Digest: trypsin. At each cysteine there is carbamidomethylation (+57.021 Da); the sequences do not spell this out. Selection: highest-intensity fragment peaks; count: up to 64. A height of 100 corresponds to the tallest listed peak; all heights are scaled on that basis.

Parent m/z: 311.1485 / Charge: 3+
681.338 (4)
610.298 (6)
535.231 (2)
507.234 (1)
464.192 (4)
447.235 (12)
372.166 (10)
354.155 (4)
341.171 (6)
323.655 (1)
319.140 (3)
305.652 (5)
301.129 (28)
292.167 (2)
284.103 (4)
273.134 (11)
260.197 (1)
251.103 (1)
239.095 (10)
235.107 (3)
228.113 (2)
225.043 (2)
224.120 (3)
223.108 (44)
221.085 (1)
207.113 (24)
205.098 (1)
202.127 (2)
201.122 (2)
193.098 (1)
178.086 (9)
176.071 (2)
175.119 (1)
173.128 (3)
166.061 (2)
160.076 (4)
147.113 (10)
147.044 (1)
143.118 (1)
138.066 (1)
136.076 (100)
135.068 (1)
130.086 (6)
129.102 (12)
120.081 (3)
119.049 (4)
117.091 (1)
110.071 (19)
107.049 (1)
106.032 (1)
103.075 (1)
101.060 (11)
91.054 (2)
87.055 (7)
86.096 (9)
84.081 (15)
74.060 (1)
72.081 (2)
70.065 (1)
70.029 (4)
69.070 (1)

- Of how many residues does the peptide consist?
  Residue count: 7.

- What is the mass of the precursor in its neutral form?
  The neutral mass is 930.424 Da, from (m/z − 1.00728) × 3.

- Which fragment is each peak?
  - 147.11: y(1) +K
- 74.06: y(1)++
- 447.24: y(3) +HY
- 224.12: y(3)++
- 610.30: y(4) +Y
- 305.65: y(4)++
- 681.34: y(5) +A
- 341.17: y(5)++
- 251.10: b(2) +SY
- 129.10: y(1)-H2O
- 130.09: y(1)-NH3
- 292.17: y(2)-H2O
- 223.11: a(2)
- 207.11: internal YA-CO
- 235.11: internal YA
- 273.13: internal YH-CO
- 301.13: internal YH
- 372.17: internal AYH
- 464.19: internal YHY
- 535.23: internal YAYH
- 84.08: Imm-K-NH3
- 110.07: Imm-H
- 136.08: Imm-Y

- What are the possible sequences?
  SYAYHYK [0.85]

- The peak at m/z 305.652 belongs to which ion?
  The identity of the m/z 305.652 peak is y(4)++: the last 4 residues (YHYK), charge 2+.

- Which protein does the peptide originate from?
  L-glutamate gamma-semialdehyde dehydrogenase (F7218_02085, A0A7K1NZN3, Helicobacter pylori), residues 1007 to 1013; number of other genes with the same peptide: 36.

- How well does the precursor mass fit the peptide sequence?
  The theoretical m/z is 311.1485, which gives an error of +0.1 ppm.